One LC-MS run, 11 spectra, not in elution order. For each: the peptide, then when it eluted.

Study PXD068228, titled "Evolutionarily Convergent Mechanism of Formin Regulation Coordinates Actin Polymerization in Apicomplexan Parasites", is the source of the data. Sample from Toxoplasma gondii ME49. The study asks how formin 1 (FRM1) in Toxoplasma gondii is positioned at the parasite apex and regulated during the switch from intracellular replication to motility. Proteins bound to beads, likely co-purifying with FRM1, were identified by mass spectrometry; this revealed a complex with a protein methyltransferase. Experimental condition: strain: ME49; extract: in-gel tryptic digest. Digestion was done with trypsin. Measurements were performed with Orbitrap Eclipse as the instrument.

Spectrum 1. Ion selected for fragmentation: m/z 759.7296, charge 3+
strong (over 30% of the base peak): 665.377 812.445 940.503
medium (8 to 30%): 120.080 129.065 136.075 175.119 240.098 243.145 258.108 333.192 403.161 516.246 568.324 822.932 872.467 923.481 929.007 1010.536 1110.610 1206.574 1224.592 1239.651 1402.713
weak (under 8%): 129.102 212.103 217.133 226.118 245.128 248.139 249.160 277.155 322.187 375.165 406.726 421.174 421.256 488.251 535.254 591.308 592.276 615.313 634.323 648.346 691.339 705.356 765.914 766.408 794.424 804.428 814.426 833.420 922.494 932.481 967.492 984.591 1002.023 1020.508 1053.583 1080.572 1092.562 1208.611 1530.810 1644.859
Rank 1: EQYLVNKYEGIQFPFVFR 99%
What each peak is: 120.08 [imm F], 136.08 [imm Y], 175.12 [y1+], 217.13 [internal-FP-CO], 240.10 [b2-H2O+], 243.15 [internal-NK], 245.13 [internal-FP], 249.16 [internal-YL-CO], 258.11 [b2+], 277.16 [internal-YL], 322.19 [y2+], 333.19 [y5++], 403.16 [b3-H2O+], 406.73 [y6++], 421.17 [b3+], 421.26 [y3+], 516.25 [b4-H2O+], 535.25 [internal-NKYE], 568.32 [y4+], 615.31 [b5-H2O+], 648.35 [y5-NH3+], 665.38 [y5+], 765.91 [y12++], 812.45 [y6+], 822.93 [y13++], 872.47 [y14++], 923.48 [y7-NH3+], 929.01 [y15++], 940.50 [y7+], 1002.02 [y16-NH3++], 1010.54 [y16++], 1020.51 [b8-H2O+], 1053.58 [y8+], 1110.61 [y9+], 1206.57 [b10-H2O+], 1224.59 [b10+], 1239.65 [y10+], 1402.71 [y11+], 1530.81 [y12+], 1644.86 [y13+]
RT: 100.4 min

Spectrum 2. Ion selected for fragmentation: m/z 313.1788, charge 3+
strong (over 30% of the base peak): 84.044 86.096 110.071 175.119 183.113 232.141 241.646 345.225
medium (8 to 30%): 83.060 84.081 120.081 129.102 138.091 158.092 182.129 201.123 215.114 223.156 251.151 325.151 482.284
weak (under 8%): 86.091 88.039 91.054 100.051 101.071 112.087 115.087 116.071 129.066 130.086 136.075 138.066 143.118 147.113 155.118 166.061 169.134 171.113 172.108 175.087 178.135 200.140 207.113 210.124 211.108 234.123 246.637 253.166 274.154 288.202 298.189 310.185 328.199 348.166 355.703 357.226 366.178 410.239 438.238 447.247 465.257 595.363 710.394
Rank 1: QVDLHLGR 99%
What each peak is: 84.04 [imm Q-NH3], 86.10 [imm L/I], 88.04 [imm D], 101.07 [a1+], 110.07 [imm H], 112.09 [imm R-NH3], 143.12 [internal-LG-CO], 158.09 [y1-NH3+], 171.11 [internal-LG], 175.12 [y1+], 200.14 [a2+], 210.12 [b2-H2O+], 211.11 [b2-NH3+], 215.11 [y2-NH3+], 223.16 [internal-LH-CO], 232.14 [y2+], 241.65 [y4++], 251.15 [internal-LH], 298.19 [y5++], 325.15 [b3-H2O+], 328.20 [y3-NH3+], 345.23 [y3+], 355.70 [y6++], 366.18 [internal-DLH], 438.24 [b4-H2O+], 465.26 [y4-NH3+], 482.28 [y4+], 595.36 [y5+], 710.39 [y6+]
RT: 28.8 min

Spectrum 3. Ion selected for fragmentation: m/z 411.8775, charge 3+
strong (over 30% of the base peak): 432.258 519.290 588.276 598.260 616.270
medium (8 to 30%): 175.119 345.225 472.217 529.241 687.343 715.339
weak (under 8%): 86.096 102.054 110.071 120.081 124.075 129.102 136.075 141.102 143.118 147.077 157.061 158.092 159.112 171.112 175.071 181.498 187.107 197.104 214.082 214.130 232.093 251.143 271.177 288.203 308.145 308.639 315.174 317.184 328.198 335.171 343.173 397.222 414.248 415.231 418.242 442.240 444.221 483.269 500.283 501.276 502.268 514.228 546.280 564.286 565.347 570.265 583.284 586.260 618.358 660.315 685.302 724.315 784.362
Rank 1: GREEGSVSSGLR 99%
What each peak is: 86.10 [imm L/I], 102.05 [imm E], 143.12 [internal-GL-CO], 147.08 [internal-SS-CO], 157.06 [internal-SS-H2O], 158.09 [y1-NH3+], 159.11 [internal-SV-CO], 171.11 [internal-GL], 175.07 [internal-SS], 175.12 [y1+], 187.11 [internal-SV], 197.10 [b2-NH3+], 214.08 [internal-SSG-H2O], 214.13 [b2+], 232.09 [internal-SSG], 251.14 [y5-H2O++], 271.18 [y2-NH3+], 288.20 [y2+], 308.64 [b6++], 315.17 [a3+], 328.20 [y3-NH3+], 343.17 [b3+], 345.23 [y3+], 414.25 [y4-H2O+], 415.23 [y4-NH3+], 432.26 [y4+], 444.22 [a4+], 472.22 [b4+], 501.28 [y5-H2O+], 502.27 [y5-NH3+], 519.29 [y5+], 529.24 [b5+], 588.28 [a6+], 598.26 [b6-H2O+], 616.27 [b6+], 618.36 [y6+], 687.34 [a7+], 715.34 [b7+], 784.36 [b8-H2O+]
RT: 13.9 min

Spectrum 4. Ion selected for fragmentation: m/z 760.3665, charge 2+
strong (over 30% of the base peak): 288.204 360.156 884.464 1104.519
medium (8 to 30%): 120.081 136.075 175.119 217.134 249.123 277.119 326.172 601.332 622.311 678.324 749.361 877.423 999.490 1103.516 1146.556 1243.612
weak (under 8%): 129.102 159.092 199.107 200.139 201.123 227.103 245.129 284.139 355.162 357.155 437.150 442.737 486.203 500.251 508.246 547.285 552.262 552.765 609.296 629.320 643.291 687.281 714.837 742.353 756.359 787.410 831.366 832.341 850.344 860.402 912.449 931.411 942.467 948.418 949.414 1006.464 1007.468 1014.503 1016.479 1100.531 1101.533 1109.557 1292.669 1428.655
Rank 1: FEPFDPWPTDLR 99%
What each peak is: 120.08 [imm F], 159.09 [imm W], 175.12 [y1+], 199.11 [internal-PT], 217.13 [internal-PF-CO], 227.10 [internal-EP], 245.13 [internal-PF], 249.12 [a2+], 277.12 [b2+], 284.14 [internal-PW], 288.20 [y2+], 360.16 [internal-PFD], 442.74 [y7++], 500.25 [y8++], 601.33 [y5+], 622.31 [y10++], 643.29 [internal-PFDPW], 678.32 [y11-NH3++], 787.41 [y6+], 884.46 [y7+], 999.49 [y8+], 1146.56 [y9+], 1243.61 [y10+]
RT: 97.0 min

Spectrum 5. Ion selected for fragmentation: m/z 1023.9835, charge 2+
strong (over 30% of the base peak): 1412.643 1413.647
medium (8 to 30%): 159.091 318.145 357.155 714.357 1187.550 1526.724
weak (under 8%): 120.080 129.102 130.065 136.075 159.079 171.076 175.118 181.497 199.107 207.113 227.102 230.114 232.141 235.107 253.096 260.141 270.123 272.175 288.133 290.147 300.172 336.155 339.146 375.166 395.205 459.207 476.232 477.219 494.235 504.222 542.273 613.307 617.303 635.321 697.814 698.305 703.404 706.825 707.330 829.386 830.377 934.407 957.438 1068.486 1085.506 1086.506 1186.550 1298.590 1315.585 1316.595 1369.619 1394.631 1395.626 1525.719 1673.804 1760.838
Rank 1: WTSFLPETQQDTAFYGR 99%
What each peak is: 120.08 [imm F], 136.08 [imm Y], 159.09 [imm W], 175.12 [y1+], 199.11 [internal-PE-CO], 207.11 [internal-SF-CO], 227.10 [internal-PE], 230.11 [internal-TQ], 232.14 [y2+], 235.11 [internal-SF], 260.14 [a2+], 270.12 [b2-H2O+], 288.13 [b2+], 318.15 [internal-TSF-H2O], 336.16 [internal-TSF], 357.16 [b3-H2O+], 375.17 [b3+], 395.21 [y3+], 504.22 [b4-H2O+], 542.27 [y4+], 613.31 [y5+], 617.30 [b5-H2O+], 635.32 [b5+], 697.81 [y12-H2O++], 698.31 [y12-NH3++], 706.83 [y12++], 714.36 [y6+], 829.39 [y7+], 957.44 [y8+], 1068.49 [y9-NH3+], 1085.51 [y9+], 1086.51 [y9+ isotope], 1186.55 [y10+], 1187.55 [y10+ isotope], 1315.59 [y11+], 1316.60 [b11-NH3+], 1394.63 [y12-H2O+], 1395.63 [y12-NH3+], 1412.64 [y12+], 1525.72 [y13+]
RT: 86.8 min

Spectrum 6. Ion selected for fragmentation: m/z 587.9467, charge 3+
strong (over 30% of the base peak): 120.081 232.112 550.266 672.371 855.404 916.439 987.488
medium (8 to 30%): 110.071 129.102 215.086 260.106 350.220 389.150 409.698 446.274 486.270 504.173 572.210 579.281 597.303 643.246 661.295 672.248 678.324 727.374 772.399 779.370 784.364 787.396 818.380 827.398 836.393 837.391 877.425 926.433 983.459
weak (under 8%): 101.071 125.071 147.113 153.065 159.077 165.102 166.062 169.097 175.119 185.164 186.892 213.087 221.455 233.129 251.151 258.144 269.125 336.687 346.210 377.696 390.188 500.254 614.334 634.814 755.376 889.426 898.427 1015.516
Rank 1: VLHFGDDAAGTQGM(ox)AQK 99%
What each peak is: 101.07 [imm Q], 110.07 [imm H], 120.08 [imm F], 129.10 [y1-H2O+], 147.11 [y1+], 185.16 [a2+], 258.14 [y2-NH3+], 346.21 [y3+], 350.22 [b3+], 390.19 [y7++], 409.70 [y8-H2O++], 486.27 [y5-CH4SO+], 550.27 [y5+], 661.30 [y6-NH3+], 678.32 [y6+], 772.40 [y8-CH4SO+], 779.37 [y7+], 784.36 [b7+], 818.38 [y8-H2O+], 836.39 [y8+], 837.39 [b8-H2O+], 855.40 [b8+], 889.43 [y9-H2O+], 926.43 [b9+], 983.46 [b10+]
RT: 29.9 min

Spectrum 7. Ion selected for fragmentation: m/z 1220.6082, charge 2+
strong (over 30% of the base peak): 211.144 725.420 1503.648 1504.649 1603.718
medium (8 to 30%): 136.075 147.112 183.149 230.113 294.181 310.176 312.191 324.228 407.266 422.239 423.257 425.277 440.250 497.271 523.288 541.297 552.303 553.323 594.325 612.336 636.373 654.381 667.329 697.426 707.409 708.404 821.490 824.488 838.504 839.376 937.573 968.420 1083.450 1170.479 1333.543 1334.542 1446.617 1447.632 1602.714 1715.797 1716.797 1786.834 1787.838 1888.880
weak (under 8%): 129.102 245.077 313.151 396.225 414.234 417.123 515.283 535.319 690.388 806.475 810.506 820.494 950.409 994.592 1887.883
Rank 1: LPLTQTALVGLYSDEGDDELYK 99%
What each peak is: 129.10 [y1-H2O+], 136.08 [imm Y], 147.11 [y1+], 183.15 [a2+], 211.14 [b2+], 230.11 [internal-TQ], 245.08 [internal-DE], 294.18 [internal-PLT-H2O], 310.18 [y2+], 312.19 [internal-PLT], 324.23 [b3+], 407.27 [b4-H2O+], 414.23 [internal-QTAL], 417.12 [internal-DEGD], 423.26 [y3+], 425.28 [b4+], 440.25 [internal-PLTQ], 535.32 [b5-H2O+], 541.30 [internal-PLTQT], 552.30 [y4+], 612.34 [internal-PLTQTA], 636.37 [b6-H2O+], 654.38 [b6+], 667.33 [y5+], 697.43 [a7+], 707.41 [b7-H2O+], 725.42 [b7+], 810.51 [a8+], 820.49 [b8-H2O+], 838.50 [b8+], 839.38 [y7+], 937.57 [b9+], 950.41 [y8-H2O+], 968.42 [y8+], 994.59 [b10+], 1083.45 [y9+], 1170.48 [y10+], 1333.54 [y11+], 1334.54 [y11+ isotope], 1446.62 [y12+], 1447.63 [y12+ isotope], 1503.65 [y13+], 1504.65 [y13+ isotope], 1602.71 [y14+], 1715.80 [y15+], 1786.83 [y16+], 1887.88 [y17+]
RT: 97.1 min

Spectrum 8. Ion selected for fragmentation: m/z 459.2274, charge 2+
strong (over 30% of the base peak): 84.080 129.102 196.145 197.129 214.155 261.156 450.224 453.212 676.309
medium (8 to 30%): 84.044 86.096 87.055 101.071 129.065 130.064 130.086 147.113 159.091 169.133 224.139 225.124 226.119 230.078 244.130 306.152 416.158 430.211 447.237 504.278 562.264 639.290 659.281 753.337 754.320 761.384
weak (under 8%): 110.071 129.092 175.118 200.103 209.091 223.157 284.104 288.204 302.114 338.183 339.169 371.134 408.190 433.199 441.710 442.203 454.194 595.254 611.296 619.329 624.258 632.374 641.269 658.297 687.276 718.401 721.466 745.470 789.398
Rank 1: QINDWNK 99%
What each peak is: 84.04 [imm Q-NH3], 84.08 [imm K-NH3], 86.10 [imm L/I], 87.06 [imm N], 101.07 [a1+], 129.10 [y1-H2O+], 130.09 [y1-NH3+], 147.11 [y1+], 159.09 [imm W], 214.16 [a2+], 224.14 [b2-H2O+], 225.12 [b2-NH3+], 230.08 [internal-ND], 244.13 [y2-NH3+], 261.16 [y2+], 302.11 [internal-DW], 338.18 [b3-H2O+], 339.17 [b3-NH3+], 416.16 [internal-NDW], 430.21 [y3-NH3+], 447.24 [y3+], 450.22 [parent-H2O++], 453.21 [b4-H2O+], 454.19 [b4-NH3+], 562.26 [y4+], 639.29 [b5-H2O+], 658.30 [y5-H2O+], 659.28 [y5-NH3+], 676.31 [y5+], 753.34 [b6-H2O+], 754.32 [b6-NH3+], 789.40 [y6+]
RT: 17.8 min

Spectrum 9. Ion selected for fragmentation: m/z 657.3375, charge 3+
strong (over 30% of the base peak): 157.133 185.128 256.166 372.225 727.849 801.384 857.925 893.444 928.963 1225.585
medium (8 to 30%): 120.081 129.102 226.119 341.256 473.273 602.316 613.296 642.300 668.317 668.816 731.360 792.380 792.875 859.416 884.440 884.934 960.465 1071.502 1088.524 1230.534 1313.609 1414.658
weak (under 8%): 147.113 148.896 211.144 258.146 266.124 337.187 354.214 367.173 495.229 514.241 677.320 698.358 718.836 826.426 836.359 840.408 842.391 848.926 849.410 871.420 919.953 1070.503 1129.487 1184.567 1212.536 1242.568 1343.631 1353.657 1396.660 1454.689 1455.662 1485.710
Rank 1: LAALFTQHQTQEETPQK 99%
What each peak is: 120.08 [imm F], 129.10 [y1-H2O+], 147.11 [y1+], 157.13 [a2+], 185.13 [b2+], 226.12 [internal-PQ], 256.17 [b3+], 258.15 [y2-NH3+], 266.12 [internal-QH], 354.21 [y3-H2O+], 367.17 [internal-TQH], 372.23 [y3+], 473.27 [y4+], 495.23 [internal-TQHQ], 514.24 [internal-FTQH], 602.32 [y5+], 613.30 [y10++], 668.32 [y11-H2O++], 668.82 [y11-NH3++], 677.32 [y11++], 727.85 [y12++], 731.36 [y6+], 792.38 [y13-H2O++], 792.88 [y13-NH3++], 801.38 [y13++], 842.39 [y7-NH3+], 848.93 [y14-H2O++], 849.41 [y14-NH3++], 857.93 [y14++], 859.42 [y7+], 884.44 [y15-H2O++], 884.93 [y15-NH3++], 893.44 [y15++], 919.95 [y16-H2O++], 928.96 [y16++], 960.47 [y8+], 1071.50 [y9-NH3+], 1088.52 [y9+], 1225.59 [y10+], 1454.69 [y12+]
RT: 40.8 min

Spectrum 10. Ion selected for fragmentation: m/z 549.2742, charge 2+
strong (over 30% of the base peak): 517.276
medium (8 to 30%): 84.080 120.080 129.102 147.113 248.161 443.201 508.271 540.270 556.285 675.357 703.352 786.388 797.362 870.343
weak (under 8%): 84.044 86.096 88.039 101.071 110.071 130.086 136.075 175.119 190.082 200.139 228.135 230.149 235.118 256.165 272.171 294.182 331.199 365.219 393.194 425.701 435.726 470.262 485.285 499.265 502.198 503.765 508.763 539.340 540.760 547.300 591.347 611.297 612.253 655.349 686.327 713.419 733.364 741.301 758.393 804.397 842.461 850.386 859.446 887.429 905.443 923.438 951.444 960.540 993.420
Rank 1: RGNDLFM(ox)TK 99%
What each peak is: 84.08 [imm K-NH3], 86.10 [imm L/I], 88.04 [imm D], 120.08 [imm F], 129.10 [y1-H2O+], 130.09 [y1-NH3+], 147.11 [y1+], 230.15 [y2-H2O+], 248.16 [y2+], 331.20 [y3-CH4SO+], 425.70 [b7++], 443.20 [b4+], 517.28 [parent-CH4SO++], 540.27 [parent-H2O++], 540.76 [parent-NH3++], 556.29 [b5+], 591.35 [y5-CH4SO+], 655.35 [y5+], 675.36 [a6+], 686.33 [b6-NH3+], 703.35 [b6+], 786.39 [b7-CH4SO+], 850.39 [b7+], 923.44 [y8-H2O+], 951.44 [b8+]
RT: 18.3 min

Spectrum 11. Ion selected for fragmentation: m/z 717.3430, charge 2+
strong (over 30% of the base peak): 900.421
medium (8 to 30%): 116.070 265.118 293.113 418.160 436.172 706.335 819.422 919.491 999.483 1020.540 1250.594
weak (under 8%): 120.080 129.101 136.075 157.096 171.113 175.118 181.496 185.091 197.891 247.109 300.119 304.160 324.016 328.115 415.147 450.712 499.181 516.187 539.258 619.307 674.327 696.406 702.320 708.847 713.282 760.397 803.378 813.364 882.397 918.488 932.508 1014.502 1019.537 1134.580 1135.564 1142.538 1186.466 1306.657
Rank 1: SPDDTVLSSVEER 99%
What each peak is: 157.10 [a2+], 175.12 [y1+], 185.09 [b2+], 300.12 [b3+], 304.16 [y2+], 328.12 [internal-PDD], 415.15 [b4+], 516.19 [b5+], 619.31 [y5+], 706.34 [y6+], 819.42 [y7+], 918.49 [y8+], 1019.54 [y9+], 1134.58 [y10+]
RT: 55.8 min